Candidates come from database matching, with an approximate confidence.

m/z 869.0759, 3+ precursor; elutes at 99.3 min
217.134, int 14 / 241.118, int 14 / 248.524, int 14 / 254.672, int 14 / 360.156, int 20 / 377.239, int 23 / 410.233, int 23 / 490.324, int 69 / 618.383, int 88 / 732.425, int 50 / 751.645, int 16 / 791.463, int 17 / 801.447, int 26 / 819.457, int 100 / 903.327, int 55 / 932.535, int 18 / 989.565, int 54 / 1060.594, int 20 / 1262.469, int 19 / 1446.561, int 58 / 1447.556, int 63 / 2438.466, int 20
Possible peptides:
  [+229.1629]-FLQNSLGAVPSPFDC[+57.0215]YMC[+57.0215]NR | high, 99%
PTMs: a TMT 6/10/11-plex tag on the N-terminus, carbamidomethylation on C15 and carbamidomethylation on C18
Share of listed intensity explained: 85%
Bonds covered: 11 of 19
Taxon: Danio rerio
Precursor neutral mass: 2604.206 Da
Assigned peaks:
217.134, int 14 = none / 241.118, int 14 = none / 248.524, int 14 = none / 254.672, int 14 = none / 360.156, int 20 = int PFD / 377.239, int 23 = b1 / 410.233, int 23 = none / 490.324, int 69 = b2 / 618.383, int 88 = b3 / 732.425, int 50 = b4 / 751.645, int 16 = none / 791.463, int 17 = a5 / 801.447, int 26 = b5-H2O / 819.457, int 100 = b5 / 903.327, int 55 = y6 / 932.535, int 18 = b6 / 989.565, int 54 = b7 / 1060.594, int 20 = b8 / 1262.469, int 19 = y9 / 1446.561, int 58 = y11 / 1447.556, int 63 = y11 13C / 2438.466, int 20 = none

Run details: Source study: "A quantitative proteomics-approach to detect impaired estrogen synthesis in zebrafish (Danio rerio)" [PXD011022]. The biological source of the sample is Danio rerio. Sample conditions: material: testis; time: 21 days exposure. The digestion used trypsin. The instrument in this experiment was Q Exactive.